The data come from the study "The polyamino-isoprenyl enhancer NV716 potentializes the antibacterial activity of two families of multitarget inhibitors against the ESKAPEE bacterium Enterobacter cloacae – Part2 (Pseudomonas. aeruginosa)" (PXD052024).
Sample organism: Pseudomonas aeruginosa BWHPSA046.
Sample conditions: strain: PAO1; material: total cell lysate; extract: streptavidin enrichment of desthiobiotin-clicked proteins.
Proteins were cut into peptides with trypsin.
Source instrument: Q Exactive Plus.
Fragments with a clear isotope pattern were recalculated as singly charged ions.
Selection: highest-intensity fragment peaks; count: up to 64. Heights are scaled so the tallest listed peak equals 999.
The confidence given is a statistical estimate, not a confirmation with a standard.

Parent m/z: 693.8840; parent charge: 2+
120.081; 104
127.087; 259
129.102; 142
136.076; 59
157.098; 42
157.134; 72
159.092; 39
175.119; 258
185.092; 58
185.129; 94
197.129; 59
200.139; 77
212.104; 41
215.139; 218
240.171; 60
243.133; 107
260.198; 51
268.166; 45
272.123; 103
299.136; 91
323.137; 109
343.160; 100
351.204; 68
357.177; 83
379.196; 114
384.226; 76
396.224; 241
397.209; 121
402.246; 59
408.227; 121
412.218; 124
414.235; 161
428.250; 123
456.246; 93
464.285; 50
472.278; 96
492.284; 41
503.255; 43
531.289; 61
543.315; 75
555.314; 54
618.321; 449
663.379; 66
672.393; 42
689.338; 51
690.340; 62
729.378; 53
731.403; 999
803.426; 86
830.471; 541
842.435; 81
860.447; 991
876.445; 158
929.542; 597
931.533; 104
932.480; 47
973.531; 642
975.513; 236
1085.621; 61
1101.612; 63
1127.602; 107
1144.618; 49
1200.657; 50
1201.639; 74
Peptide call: no reliable match
Neutral mass: 1385.753 Da